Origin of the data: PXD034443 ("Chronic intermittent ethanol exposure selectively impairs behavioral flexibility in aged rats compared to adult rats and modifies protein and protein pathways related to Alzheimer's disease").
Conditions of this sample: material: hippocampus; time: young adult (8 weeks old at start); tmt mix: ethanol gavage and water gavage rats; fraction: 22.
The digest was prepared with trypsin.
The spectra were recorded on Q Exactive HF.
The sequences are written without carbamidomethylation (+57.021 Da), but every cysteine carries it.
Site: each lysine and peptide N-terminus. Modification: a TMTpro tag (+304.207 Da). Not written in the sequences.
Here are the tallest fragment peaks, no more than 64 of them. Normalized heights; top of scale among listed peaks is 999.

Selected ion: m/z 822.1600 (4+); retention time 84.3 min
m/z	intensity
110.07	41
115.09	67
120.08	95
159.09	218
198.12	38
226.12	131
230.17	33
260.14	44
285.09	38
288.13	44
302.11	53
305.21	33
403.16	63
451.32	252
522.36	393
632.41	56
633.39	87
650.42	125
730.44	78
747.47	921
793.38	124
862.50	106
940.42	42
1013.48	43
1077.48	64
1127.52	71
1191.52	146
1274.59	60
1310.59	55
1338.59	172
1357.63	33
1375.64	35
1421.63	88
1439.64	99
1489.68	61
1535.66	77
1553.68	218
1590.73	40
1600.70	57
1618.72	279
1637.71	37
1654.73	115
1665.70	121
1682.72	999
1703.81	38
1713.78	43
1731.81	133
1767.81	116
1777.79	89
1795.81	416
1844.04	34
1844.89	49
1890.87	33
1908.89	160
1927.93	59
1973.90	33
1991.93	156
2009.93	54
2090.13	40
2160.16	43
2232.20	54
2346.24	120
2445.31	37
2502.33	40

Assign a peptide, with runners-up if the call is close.
CVNDM[Oxidation]HNFTNEILTWDLDPQAK
Conf.: firm, 99%

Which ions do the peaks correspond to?
  1682.72 b11
  747.47 y4
  1795.81 b12
  522.36 y2
  1618.72 b11-CH4SO
  451.32 y1
  159.09 immonium W
  1553.68 b10
  1338.59 b8
  1908.89 b13
  1991.93 b14-H2O
  1191.52 b7
  1731.81 b12-CH4SO
  226.12 int PQ
  650.42 y3
  793.38 b4
  1665.70 b11-NH3
  1767.81 a12
  1654.73 a11
  862.50 y5
  1439.64 b9
  120.08 immonium F
  1777.79 b12-H2O
  1421.63 b9-H2O
  633.39 y3-NH3
  730.44 y4-NH3
  1535.66 b10-H2O
  1127.52 b7-CH4SO
  1077.48 b6
  403.16 int TWD
  1489.68 b10-CH4SO
  1274.59 b8-CH4SO
  632.41 y3-H2O
  1310.59 a8
  2009.93 b14
  302.11 int WD
  1844.89 b13-CH4SO
  288.13 int TW
  260.14 int TW-CO
  1013.48 b6-CH4SO
  940.42 b5
  110.07 immonium H
  198.12 int PQ-CO
  1375.64 b9-CH4SO
  305.21 intact tag
  1890.87 b13-H2O